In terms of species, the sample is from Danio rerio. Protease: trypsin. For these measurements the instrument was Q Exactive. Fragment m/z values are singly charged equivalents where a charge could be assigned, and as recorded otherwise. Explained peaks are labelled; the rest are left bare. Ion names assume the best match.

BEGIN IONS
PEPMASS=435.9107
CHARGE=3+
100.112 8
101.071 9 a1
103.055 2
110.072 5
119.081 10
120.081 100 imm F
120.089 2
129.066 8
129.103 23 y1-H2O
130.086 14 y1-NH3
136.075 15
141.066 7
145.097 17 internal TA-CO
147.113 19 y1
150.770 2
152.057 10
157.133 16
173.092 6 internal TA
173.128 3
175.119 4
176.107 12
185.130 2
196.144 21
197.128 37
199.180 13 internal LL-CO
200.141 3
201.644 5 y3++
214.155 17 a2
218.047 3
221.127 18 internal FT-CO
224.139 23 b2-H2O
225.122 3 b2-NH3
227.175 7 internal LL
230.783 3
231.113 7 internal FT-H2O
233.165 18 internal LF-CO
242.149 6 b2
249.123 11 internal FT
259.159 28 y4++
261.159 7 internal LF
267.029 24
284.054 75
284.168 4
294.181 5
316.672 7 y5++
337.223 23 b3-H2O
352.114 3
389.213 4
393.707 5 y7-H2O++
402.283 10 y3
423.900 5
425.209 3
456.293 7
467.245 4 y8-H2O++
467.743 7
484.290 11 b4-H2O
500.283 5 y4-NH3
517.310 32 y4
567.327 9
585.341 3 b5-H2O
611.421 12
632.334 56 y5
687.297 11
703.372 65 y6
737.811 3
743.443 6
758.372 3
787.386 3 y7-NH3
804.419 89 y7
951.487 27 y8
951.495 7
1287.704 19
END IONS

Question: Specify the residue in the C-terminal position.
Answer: Lysine, i.e. K.

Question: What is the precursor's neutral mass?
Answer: 1304.710 Da, i.e. (m/z − 1.00728) × 3.

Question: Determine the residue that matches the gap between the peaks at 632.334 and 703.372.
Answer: Taking the difference yields 71.038, in agreement with alanine (A), residue mass 71.037.

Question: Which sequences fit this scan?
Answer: QLLFTADDRVK (near certain, 99%)

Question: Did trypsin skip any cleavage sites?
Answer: The chain stayed uncut after R9, which makes 1.

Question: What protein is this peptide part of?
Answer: Fructose-bisphosphate aldolase (aldoaa, Q803Q7), residues 61 to 71.

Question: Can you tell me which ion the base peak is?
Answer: You are looking at imm F at m/z 120.081, which corresponds to the immonium ion of phenylalanine.

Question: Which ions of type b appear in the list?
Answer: b2.